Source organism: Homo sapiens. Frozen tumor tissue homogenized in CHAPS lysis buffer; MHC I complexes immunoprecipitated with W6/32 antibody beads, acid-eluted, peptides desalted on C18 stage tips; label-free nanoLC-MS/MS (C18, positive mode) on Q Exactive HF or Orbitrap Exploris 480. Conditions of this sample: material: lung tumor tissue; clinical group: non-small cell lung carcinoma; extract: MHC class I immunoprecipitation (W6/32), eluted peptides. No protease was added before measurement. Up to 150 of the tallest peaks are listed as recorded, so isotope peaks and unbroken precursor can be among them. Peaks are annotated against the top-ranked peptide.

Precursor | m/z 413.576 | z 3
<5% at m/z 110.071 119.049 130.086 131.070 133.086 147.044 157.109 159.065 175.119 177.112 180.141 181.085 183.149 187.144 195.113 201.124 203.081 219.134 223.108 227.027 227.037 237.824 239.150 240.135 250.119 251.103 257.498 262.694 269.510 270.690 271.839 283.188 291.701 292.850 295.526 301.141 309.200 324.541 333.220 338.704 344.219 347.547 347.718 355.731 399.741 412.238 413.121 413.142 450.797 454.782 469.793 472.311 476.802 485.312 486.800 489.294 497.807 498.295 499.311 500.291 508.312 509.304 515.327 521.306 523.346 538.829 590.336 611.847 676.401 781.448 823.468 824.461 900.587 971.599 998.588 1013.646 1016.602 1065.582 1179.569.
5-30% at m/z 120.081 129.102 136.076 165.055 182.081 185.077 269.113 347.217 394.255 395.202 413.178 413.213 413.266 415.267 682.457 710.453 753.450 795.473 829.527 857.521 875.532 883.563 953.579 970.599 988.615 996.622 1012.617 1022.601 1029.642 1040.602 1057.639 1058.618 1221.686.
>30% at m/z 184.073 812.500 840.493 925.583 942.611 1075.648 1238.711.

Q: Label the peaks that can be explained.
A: 182.081 [y1], 269.113 [y2], 291.701 [b4++], 710.453 [b5], 355.731 [b5++], 857.521 [b6], 970.599 [b7], 1057.639 [b8], 251.103 [y2-H2O], 1065.582 [y8-NH3], 283.188 [b4-NH3++], 347.217 [b5-NH3++], 840.493 [b6-NH3], 953.579 [b7-NH3], 476.802 [b7-H2O++], 682.457 [a5], 829.527 [a6], 942.611 [a7], 1029.642 [a8], 1238.711 [precursor], 120.081 [immonium F], 136.076 [immonium Y], 347.718 [b5-NH3++ isotope], 971.599 [b7 isotope]

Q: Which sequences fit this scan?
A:
* RLRRQFISY (very high)

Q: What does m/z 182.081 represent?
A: The peak at m/z 182.081 is y1: the last residue (Y), charge 1+.